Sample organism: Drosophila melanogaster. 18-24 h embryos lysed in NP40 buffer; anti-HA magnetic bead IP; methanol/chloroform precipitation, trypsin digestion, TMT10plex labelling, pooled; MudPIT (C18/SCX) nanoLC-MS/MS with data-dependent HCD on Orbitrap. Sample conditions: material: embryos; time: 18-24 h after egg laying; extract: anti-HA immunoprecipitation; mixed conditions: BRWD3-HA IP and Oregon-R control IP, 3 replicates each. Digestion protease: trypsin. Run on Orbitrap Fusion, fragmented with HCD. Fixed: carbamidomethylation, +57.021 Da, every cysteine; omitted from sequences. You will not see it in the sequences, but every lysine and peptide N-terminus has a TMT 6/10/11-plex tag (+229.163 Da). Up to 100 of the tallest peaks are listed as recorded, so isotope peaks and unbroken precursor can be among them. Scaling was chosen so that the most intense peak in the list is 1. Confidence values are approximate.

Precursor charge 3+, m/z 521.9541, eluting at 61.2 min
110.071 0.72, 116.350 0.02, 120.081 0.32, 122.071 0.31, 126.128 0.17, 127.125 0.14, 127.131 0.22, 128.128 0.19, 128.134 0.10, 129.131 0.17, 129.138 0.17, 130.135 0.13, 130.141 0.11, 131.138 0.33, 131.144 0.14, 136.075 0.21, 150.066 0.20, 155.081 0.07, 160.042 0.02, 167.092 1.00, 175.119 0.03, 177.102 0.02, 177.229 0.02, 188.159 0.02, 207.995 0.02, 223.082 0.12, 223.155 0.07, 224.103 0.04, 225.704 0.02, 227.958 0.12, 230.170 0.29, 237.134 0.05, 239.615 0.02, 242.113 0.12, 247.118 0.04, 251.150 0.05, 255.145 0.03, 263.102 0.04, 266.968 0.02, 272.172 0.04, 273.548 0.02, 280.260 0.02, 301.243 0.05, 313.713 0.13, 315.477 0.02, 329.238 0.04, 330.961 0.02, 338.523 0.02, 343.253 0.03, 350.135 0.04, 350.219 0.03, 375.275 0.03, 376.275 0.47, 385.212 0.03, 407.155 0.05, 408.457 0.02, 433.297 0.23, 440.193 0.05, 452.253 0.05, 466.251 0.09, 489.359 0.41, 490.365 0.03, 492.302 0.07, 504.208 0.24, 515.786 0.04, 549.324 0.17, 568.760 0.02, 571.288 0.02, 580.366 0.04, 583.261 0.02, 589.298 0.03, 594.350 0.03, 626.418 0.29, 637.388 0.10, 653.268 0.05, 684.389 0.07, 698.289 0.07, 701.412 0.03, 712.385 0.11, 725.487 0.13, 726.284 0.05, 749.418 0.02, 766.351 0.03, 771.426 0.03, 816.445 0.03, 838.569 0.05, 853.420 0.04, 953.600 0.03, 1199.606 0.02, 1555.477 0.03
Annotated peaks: 376.28 y1+, 433.30 y2+, 580.37 y3+, 637.39 y4+, 329.24 b1+, 492.30 b2+, 549.32 b3+, 712.39 b4+, 301.24 a1+, 684.39 a4+, 120.08 imm(F), 136.08 imm(Y), 230.17 intact tag, 126.13 reporter ion, 127.13 reporter ion, 127.13 reporter ion, 128.13 reporter ion, 128.13 reporter ion, 129.13 reporter ion, 129.14 reporter ion, 130.14 reporter ion, 130.14 reporter ion, 131.14 reporter ion, 131.14 reporter ion
Shortlist:
* VYGYSQGFGK (prob. 90%)
Monoisotopic mass: 1562.8499 Da; Explained intensity: 42%; Measured neutral mass: 1562.840 Da; Order taken from the database: S5-Q6